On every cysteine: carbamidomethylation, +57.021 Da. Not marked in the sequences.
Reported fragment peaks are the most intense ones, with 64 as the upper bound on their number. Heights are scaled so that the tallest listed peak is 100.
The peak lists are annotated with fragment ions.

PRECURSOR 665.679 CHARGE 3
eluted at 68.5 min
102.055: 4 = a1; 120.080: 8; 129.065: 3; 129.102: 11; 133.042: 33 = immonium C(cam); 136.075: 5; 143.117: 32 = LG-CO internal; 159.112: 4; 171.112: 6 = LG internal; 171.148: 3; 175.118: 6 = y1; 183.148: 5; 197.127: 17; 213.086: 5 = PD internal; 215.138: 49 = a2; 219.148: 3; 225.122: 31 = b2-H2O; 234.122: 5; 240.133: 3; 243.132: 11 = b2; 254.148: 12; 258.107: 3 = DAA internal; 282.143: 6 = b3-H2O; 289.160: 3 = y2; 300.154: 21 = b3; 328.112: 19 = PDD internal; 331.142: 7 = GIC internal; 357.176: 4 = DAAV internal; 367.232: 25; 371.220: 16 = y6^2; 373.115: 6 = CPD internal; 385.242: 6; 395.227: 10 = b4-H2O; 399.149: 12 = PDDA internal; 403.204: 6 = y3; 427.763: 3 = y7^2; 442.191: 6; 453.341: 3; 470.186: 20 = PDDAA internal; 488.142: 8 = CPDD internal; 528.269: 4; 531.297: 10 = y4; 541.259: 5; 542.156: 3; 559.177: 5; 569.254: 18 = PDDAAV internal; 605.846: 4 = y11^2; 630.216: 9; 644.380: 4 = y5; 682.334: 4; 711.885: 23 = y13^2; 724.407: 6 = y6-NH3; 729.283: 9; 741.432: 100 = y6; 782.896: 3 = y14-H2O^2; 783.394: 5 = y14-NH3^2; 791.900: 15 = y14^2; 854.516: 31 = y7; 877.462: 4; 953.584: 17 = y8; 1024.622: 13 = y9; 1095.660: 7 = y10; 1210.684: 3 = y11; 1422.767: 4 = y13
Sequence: ELGICPDDAAVIPIKNNR - 0.99
Mods: only the fixed ones; Molecular formula: C85H143N25O28S; Calculated mass: 1994.0255 Da; Intensity explained: 78%; Bond coverage: 15 of 17; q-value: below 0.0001; Organism: Homo sapiens; Observed mass: 1994.015 Da

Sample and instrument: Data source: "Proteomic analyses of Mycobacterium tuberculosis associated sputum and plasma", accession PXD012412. The study's record names Mycobacterium tuberculosis and Homo sapiens. Conditions of this sample: extract: FASP tryptic digest. Digested with trypsin. Instrument: Q Exactive; fragmentation: HCD.